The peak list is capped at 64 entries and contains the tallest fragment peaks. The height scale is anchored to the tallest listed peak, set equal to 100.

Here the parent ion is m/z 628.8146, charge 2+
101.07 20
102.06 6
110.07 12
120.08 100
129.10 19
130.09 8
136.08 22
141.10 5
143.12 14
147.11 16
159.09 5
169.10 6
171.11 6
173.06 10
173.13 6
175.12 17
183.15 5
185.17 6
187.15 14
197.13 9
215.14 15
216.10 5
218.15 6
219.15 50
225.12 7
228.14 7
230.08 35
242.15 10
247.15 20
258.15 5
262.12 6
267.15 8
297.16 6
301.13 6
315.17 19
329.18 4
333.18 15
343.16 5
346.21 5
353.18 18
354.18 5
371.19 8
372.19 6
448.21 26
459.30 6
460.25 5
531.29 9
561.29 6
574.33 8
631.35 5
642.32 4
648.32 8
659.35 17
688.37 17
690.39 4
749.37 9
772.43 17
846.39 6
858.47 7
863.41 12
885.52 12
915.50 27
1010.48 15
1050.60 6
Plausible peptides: {"VFFNTSIN[+0.9840]GEK": "firm, 99%"}
Modifications: deamidation on N8; Formula: C57H85N13O19; Calculated mass: 1255.6085 Da; Matched intensity: 42%; Cleavages seen: 8 of 10; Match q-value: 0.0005; Taxon: Candida albicans; Measured neutral mass: 1255.615 Da; Residues whose order the peaks leave open: V1-F2, G9-E10
Ion assignments: 120.08 [immonium F] | 219.15 [a2] | 448.21 [y4] | 247.15 [b2] | 315.17 [y3-H2O] | 129.10 [y1-H2O] | 147.11 [y1] | 1010.48 [y9] | 333.18 [y3] | 863.41 [y8] | 749.37 [y7] | 130.09 [y1-NH3] | 648.32 [y6] | 102.06 [immonium E] | 561.29 [y5] | 846.39 [y8-NH3] | 258.15 [y2-H2O]

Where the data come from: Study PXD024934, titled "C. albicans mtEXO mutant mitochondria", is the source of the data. The sample is from Candida albicans. Recorded for this sample: material: isolated mitochondria; extract: FASP trypsin digest. enzyme=trypsin. Mass spectrometer LTQ Orbitrap Elite, fragmentation HCD.